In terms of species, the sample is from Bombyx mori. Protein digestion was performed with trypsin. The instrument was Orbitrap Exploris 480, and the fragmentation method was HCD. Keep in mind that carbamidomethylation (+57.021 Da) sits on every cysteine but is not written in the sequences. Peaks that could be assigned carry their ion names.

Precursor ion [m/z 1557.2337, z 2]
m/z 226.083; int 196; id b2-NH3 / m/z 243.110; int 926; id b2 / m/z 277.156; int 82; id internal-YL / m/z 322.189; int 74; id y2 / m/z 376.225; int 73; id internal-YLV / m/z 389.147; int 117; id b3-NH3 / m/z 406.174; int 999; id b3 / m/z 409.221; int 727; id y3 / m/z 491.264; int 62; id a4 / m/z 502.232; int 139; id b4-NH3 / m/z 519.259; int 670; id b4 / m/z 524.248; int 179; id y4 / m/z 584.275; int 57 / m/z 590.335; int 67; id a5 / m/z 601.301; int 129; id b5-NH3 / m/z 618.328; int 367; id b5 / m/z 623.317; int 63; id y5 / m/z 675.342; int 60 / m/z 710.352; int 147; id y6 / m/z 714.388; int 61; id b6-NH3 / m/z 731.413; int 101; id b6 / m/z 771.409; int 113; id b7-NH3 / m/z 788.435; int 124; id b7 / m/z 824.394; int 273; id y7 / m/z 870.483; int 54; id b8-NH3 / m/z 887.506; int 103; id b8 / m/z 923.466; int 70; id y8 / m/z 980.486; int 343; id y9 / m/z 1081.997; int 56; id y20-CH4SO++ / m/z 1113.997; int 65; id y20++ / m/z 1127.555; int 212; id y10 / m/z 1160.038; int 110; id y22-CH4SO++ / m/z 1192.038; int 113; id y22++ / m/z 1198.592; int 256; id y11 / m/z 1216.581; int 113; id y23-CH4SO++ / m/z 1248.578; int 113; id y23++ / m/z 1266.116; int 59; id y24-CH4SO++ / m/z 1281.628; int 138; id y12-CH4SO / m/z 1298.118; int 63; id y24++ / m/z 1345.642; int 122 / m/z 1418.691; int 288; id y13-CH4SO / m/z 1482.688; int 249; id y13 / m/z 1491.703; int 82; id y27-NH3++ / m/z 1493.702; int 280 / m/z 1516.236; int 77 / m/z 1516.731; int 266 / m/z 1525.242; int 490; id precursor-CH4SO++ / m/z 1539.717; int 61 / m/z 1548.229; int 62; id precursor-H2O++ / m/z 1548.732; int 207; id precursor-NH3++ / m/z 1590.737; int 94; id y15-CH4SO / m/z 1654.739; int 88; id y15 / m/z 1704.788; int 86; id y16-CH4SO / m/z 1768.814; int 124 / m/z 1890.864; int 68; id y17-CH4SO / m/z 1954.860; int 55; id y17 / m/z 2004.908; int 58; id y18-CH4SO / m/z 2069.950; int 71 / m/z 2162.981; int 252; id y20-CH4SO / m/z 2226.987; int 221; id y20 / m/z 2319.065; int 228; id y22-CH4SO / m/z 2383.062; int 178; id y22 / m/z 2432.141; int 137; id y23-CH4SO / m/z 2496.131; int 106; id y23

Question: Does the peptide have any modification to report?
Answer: Yes, as follows: oxidation on M17.

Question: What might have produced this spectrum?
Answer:
  NQYLVLGVGTNWNGDHM[Oxidation]AFGVNSVDSFR (confidence 99%)

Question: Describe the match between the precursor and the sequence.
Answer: Against the calculated m/z of 1557.2303, the error is +2.2 ppm.